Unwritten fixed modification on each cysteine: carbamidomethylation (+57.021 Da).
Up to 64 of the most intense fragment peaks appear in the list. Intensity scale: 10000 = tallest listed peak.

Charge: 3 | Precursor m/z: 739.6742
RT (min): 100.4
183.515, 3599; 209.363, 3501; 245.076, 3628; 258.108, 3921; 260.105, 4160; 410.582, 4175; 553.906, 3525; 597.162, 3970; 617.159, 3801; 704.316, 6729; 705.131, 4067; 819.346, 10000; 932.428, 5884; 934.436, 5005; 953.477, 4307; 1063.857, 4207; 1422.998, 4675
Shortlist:
- MQQNIGDLEQQLDEEEAAR (60%)
Measured neutral mass: 2216.001 Da
Assigned peaks:
b2: 260.105
y6: 704.316
y7: 819.346
y8: 932.428

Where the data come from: The sample analysed here came from Sparus aurata. Digestion was done with trypsin. Measured on Q Exactive.